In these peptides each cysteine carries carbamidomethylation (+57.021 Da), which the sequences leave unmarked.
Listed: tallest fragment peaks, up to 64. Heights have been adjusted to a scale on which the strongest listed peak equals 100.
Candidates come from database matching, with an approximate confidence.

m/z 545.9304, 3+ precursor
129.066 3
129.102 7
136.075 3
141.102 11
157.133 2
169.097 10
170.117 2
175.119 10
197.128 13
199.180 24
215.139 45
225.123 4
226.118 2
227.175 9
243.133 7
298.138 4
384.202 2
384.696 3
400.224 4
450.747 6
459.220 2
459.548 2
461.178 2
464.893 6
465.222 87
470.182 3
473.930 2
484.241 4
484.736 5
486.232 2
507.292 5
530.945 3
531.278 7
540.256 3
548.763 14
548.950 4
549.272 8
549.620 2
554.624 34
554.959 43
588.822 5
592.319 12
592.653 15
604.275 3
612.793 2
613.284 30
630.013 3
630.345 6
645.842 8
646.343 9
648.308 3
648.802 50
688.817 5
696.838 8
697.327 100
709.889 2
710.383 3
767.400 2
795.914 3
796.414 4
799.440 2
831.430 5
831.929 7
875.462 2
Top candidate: ELPAEQ[Deamidated]AEYCIRR, probable, 95%
Modifications: deamidation on Q6
Molecular formula: C69H110N20O24S
Calculated monoisotopic mass: 1634.7723 Da
Error: -1.8 ppm
Matched intensity: 56%
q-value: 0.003
From protein: Alpha-actinin-3 (Actn3, O88990)
Species: Mus musculus
Observed mass: 1634.769 Da
Ion assignments: 175.119 is y1, 767.400 is y5, 384.202 is y5++, 484.241 is y7++, 548.763 is y8++, 613.284 is y9++, 648.802 is y10++, 697.327 is y11++, 465.222 is y11+++, 243.133 is b2, 604.275 is y9-H2O++, 688.817 is y11-NH3++, 225.123 is b2-H2O, 215.139 is a2, 141.102 is int PA-CO, 169.097 is int PA, 298.138 is int PAE, 136.075 is imm(Y)

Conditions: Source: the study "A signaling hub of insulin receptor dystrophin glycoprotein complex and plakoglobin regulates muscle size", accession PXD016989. organism=Mus musculus. Sample details: extract: anion exchange (Resource Q) protein complex fraction, SDS-PAGE lane in-gel digest. Digestion enzyme: trypsin. Fragmentation was carried out by HCD, with Q Exactive as the instrument.